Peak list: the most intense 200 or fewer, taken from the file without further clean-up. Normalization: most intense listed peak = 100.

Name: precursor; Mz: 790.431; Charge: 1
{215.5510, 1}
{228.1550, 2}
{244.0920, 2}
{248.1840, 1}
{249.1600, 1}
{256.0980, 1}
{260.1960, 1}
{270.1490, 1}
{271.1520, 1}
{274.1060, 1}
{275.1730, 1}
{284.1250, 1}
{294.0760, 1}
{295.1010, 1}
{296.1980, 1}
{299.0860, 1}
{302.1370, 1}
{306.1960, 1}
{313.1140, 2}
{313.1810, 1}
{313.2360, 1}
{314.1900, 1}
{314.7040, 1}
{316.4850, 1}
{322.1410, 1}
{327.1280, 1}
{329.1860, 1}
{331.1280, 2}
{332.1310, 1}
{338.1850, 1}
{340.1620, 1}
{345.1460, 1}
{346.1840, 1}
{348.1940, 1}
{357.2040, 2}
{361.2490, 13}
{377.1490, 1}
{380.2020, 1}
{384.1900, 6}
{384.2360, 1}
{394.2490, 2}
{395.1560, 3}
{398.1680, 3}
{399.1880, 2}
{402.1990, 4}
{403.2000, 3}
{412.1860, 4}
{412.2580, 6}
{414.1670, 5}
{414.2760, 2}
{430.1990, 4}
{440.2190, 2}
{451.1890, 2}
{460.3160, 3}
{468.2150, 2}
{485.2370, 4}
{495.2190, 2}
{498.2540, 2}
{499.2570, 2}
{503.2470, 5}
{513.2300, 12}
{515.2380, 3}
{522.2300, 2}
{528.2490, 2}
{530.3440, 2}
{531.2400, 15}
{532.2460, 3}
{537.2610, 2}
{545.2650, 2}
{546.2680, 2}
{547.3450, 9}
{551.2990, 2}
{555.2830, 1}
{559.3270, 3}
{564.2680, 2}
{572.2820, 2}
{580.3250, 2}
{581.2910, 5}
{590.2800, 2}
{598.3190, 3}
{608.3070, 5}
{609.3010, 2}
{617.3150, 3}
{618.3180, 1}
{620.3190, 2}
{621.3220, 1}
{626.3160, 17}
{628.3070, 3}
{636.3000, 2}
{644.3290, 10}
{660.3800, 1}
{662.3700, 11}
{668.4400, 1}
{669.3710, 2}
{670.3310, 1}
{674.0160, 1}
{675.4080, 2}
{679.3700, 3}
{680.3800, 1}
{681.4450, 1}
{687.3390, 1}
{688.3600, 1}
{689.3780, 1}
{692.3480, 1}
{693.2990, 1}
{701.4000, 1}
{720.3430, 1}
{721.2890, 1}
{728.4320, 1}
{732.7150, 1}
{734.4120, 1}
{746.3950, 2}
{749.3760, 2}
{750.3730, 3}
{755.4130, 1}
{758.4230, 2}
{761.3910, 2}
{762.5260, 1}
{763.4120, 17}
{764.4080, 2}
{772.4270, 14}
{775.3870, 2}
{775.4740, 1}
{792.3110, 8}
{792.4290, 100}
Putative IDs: {"GADSVTLK": "98%"}
Molecular formula: C33H59N9O13
Explained intensity: 31%
Backbone bonds with an ion: 6 of 7
Protein match: U3 small nucleolar RNA-associated protein 6 homolog (UTP6, Q9NYH9)
Residues: 470-477
Protein's organism: Homo sapiens
Precursor neutral mass: 789.424 Da
Residues the ladder does not order: G1-A2
Labelled peaks:
ion	m/z
b7-H2O	626.3160
b6	531.2400
p-H2O	772.4270
y3	361.2490
b6-H2O	513.2300
y6	662.3700
b7	644.3290
y5	547.3450
a6	503.2470
a5	402.1990
b5-H2O	412.1860
b5	430.1990
y4	460.3160
b6 13C	532.2460
b4-H2O	313.1140
b3	244.0920
b4	331.1280
y2	260.1960
internal DSV	302.1370
internal ADS-H2O	256.0980
internal ADS	274.1060
internal DSV-H2O	284.1250

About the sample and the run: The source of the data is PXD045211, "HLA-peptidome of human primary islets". Sample source (organism): Homo sapiens. Sample conditions: material: pancreatic islets; clinical group: non-diabetic donor; treatment: none (untreated); extract: HLA class I-bound peptides (W6/32 immunoprecipitation). Sample preparation did not include digestion with a protease. Instrument = timsTOF SCP.